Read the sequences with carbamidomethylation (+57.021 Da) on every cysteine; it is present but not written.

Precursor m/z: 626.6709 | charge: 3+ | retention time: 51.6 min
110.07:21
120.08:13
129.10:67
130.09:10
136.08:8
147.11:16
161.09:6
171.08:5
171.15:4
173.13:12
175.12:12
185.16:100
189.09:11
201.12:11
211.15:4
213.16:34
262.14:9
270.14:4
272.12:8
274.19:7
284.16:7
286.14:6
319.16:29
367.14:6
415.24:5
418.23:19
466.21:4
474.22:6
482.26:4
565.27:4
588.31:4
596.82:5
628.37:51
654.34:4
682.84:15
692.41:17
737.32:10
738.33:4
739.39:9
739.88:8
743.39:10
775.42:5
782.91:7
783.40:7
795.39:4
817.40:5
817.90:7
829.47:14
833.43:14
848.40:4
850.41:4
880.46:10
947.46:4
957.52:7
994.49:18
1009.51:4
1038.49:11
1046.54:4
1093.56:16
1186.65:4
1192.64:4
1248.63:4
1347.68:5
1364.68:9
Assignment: LVTSIGDVVNHDPIVGDK - near certain
Theoretical neutral mass: 1876.9894 Da
Error: +0.8 ppm
Intensity explained: 74%
Bonds covered: 15 of 17
Protein match: Alpha-1,4 glucan phosphorylase (PYGB, G1SIB9)
Residues: 611-628
Order taken from the database: L1-V2, G6-D7
Marked peaks: 185.16 is a2, 129.10 is y1-18, 628.37 is y6, 213.16 is b2, 319.16 is y3, 110.07 is Imm-H, 418.23 is y4, 994.49 is y9, 147.11 is y1, 1093.56 is y10, 682.84 is y13^2, 833.43 is y16^2, 173.13 is int VT-28, 189.09 is int TS, 201.12 is int VT, 743.39 is y7, 880.46 is y8, 130.09 is y1-17, 1364.68 is y13, 739.39 is y14^2, 262.14 is y2, 272.12 is int GDV, 782.91 is y15^2, 286.14 is int IGD, 367.14 is int NHD, 161.09 is int TS-28, 596.82 is y11^2, 1347.68 is b13, 171.08 is int TS-18, 588.31 is y11-17^2, 466.21 is int VNHD, 1192.64 is y11, 211.15 is int PI, 482.26 is int PIVGD

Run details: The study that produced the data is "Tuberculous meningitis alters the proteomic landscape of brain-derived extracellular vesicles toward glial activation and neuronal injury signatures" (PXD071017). Sampled organism(s): Oryctolagus cuniculus. Recorded for this sample: material: brain-derived extracellular vesicles. The sample was digested using trypsin. The spectra were recorded on Orbitrap Exploris 240.